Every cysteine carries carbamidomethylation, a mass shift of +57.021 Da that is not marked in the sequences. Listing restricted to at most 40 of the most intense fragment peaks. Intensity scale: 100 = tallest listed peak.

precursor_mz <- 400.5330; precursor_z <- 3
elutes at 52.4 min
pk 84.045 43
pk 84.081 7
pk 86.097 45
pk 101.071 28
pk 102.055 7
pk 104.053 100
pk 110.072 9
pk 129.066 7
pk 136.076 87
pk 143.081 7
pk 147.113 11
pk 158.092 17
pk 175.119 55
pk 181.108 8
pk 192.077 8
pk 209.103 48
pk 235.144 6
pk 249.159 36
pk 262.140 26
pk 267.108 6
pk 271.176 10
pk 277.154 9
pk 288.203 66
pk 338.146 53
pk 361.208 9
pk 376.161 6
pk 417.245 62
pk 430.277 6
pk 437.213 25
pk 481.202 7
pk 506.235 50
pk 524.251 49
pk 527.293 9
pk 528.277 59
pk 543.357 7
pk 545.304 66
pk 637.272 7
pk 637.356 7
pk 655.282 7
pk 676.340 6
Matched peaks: y1+ +R 175.12, y2+ +L 288.20, y3+ +E 417.25, y4+ +Q 545.30, y5+ +M 676.34, b2+ +AH 209.10, b3+ +E 338.15, b4+ +V 437.21, b5+ +S 524.25, b6+ +M 655.28, y1-NH3+ 158.09, y2-NH3+ 271.18, y4-H2O+ 527.29, y4-NH3+ 528.28, b5-H2O+ 506.24, b6-H2O+ 637.27, a2+ 181.11, int. HE 267.11, imm(E-H2O) 84.05, imm(L/I) 86.10, imm(Q) 101.07, imm(E) 102.06, imm(M) 104.05, imm(H) 110.07
Candidate: AHEVSMQELR
Confidence: high, 99%
PTMs: none
Error: +0.6 ppm
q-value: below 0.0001
Protein match: Myosin-14 (Myh14, Q6URW6)
Organism: Mus musculus
Neutral mass: 1198.577 Da
Stretches of unproven order: A1-H2

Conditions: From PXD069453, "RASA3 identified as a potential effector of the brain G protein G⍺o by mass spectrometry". Species sampled: Mus musculus. Recorded for this sample: material: whole brain lysate immunoprecipitate; treatment: anti-Gαo IP, GTPγS; dose: 100 µM nucleotide; extract: gel plug in-gel tryptic digest. The proteins had been digested by trypsin. Spectra were acquired on Q Exactive Plus.